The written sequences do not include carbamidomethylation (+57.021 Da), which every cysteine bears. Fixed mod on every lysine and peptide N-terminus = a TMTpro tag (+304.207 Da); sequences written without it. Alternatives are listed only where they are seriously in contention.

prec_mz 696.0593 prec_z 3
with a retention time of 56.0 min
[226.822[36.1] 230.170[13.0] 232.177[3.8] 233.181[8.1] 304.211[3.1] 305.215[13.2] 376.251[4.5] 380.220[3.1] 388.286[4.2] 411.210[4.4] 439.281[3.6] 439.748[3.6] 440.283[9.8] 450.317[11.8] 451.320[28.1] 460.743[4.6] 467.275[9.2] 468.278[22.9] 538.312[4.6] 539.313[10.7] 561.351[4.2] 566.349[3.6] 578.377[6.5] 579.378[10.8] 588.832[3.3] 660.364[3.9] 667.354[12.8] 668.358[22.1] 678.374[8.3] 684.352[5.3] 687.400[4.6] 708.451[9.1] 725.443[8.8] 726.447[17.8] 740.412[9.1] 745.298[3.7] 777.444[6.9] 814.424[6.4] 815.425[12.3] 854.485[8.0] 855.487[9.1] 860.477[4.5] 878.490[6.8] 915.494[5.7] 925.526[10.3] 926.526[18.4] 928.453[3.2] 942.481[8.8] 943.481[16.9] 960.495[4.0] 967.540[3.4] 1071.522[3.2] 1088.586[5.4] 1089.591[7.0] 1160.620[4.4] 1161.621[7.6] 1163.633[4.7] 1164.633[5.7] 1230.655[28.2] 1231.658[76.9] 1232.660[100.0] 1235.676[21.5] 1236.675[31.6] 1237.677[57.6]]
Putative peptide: ANSTVTLQGGISSDK, high
Modifications: only the fixed ones
Error: -0.1 ppm
Share of listed intensity explained: 11%
Bond coverage: 8 of 14
Source protein: Translocation and assembly module TamB C-terminal domain-containing protein (Bd2494, Q6MKB2)
Location: 658-672
Organism: Bdellovibrio bacteriovorus
Measured neutral mass: 2085.156 Da
Peak assignments: 451.320 is y1; 566.349 is y2; 740.412 is y4; 967.540 is y7; 376.251 is b1; 678.374 is b4; 777.444 is b5; 878.490 is b6; 660.364 is b4-H2O; 860.477 is b6-H2O; 305.215 is intact tag

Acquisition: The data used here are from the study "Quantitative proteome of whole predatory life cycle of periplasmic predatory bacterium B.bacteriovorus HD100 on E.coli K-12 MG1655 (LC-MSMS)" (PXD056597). Sample organism: Bdellovibrio bacteriovorus HD100. Sample details: strain: HD100 and K-12 MG1655; material: cell pellet; genotype: wild type; medium: Ca/HEPES buffer. enzyme=trypsin. Spectrometer: Orbitrap Fusion Lumos.